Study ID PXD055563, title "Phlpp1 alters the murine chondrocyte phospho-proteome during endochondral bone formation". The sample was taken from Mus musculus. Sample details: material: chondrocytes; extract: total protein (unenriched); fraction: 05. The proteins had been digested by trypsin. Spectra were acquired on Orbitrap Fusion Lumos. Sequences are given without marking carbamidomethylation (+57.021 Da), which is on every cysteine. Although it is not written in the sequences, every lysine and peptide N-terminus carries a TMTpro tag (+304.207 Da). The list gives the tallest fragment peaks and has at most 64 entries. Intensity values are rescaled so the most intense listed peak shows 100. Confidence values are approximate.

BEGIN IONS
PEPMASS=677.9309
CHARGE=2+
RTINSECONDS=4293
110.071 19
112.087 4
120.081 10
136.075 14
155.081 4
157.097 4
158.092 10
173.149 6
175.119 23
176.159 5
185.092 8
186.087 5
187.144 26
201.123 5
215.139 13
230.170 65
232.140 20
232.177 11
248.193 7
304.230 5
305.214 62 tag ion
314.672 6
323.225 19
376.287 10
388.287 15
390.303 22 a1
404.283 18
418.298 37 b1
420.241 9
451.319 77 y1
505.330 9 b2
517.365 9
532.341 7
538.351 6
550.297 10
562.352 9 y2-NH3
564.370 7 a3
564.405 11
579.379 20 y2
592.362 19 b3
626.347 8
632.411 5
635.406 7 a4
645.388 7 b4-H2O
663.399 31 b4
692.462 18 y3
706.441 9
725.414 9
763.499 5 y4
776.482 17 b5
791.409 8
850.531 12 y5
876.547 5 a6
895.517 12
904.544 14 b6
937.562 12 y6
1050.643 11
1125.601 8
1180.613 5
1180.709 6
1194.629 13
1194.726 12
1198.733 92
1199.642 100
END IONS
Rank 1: LSSALQK
Posterior probability: 0.99
Mods: only the fixed ones | Elemental formula: C48[13C]14H109N11[15N]4O17 | Calculated mass: 1353.8477 Da | Mass error: -0.3 ppm | Bond coverage: 6 of 6 | Neutral mass: 1353.847 Da